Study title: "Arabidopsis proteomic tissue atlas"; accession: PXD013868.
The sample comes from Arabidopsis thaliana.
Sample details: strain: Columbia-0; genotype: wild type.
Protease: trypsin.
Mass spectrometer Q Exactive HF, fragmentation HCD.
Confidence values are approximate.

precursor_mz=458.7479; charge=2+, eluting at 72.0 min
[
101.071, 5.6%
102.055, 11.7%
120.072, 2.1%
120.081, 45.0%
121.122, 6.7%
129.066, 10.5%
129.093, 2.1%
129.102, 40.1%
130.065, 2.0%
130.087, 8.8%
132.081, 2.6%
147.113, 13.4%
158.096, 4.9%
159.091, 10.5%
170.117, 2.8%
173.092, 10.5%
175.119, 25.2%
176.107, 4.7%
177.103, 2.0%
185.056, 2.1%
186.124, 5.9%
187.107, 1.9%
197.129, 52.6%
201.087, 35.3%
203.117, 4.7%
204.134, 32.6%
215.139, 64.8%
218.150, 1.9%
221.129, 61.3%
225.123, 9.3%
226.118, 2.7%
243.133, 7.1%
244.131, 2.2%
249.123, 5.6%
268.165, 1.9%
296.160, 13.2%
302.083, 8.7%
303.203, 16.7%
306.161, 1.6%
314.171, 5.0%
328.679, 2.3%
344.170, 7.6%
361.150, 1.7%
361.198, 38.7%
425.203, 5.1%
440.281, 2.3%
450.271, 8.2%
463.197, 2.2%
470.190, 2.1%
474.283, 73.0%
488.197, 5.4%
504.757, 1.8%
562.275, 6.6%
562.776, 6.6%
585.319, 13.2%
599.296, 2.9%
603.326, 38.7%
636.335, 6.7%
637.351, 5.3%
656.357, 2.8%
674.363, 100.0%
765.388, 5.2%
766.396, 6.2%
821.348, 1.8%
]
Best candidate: EIAELWR
Conf.: near certain
Mass error: -0.2 ppm
Backbone bonds with an ion: 5 of 6
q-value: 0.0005
Measured neutral mass: 915.481 Da
Labelled peaks:
[
101.071, 5.6% unassigned
102.055, 11.7% a1
120.072, 2.1% unassigned
120.081, 45.0% unassigned
121.122, 6.7% unassigned
129.066, 10.5% unassigned
129.093, 2.1% unassigned
129.102, 40.1% unassigned
130.065, 2.0% unassigned
130.087, 8.8% unassigned
132.081, 2.6% unassigned
147.113, 13.4% unassigned
158.096, 4.9% unassigned
159.091, 10.5% Imm-W
170.117, 2.8% unassigned
173.092, 10.5% int. AE-CO
175.119, 25.2% y1
176.107, 4.7% unassigned
177.103, 2.0% unassigned
185.056, 2.1% unassigned
186.124, 5.9% unassigned
187.107, 1.9% unassigned
197.129, 52.6% unassigned
201.087, 35.3% int. AE
203.117, 4.7% unassigned
204.134, 32.6% unassigned
215.139, 64.8% a2
218.150, 1.9% unassigned
221.129, 61.3% unassigned
225.123, 9.3% b2-H2O
226.118, 2.7% unassigned
243.133, 7.1% b2
244.131, 2.2% unassigned
249.123, 5.6% unassigned
268.165, 1.9% unassigned
296.160, 13.2% b3-H2O
302.083, 8.7% unassigned
303.203, 16.7% unassigned
306.161, 1.6% unassigned
314.171, 5.0% b3
328.679, 2.3% y5-H2O^2
344.170, 7.6% y2-NH3
361.150, 1.7% unassigned
361.198, 38.7% y2
425.203, 5.1% b4-H2O
440.281, 2.3% unassigned
450.271, 8.2% unassigned
463.197, 2.2% unassigned
470.190, 2.1% unassigned
474.283, 73.0% y3
488.197, 5.4% unassigned
504.757, 1.8% unassigned
562.275, 6.6% unassigned
562.776, 6.6% unassigned
585.319, 13.2% y4-H2O
599.296, 2.9% unassigned
603.326, 38.7% y4
636.335, 6.7% unassigned
637.351, 5.3% unassigned
656.357, 2.8% y5-H2O
674.363, 100.0% y5
765.388, 5.2% unassigned
766.396, 6.2% unassigned
821.348, 1.8% unassigned
]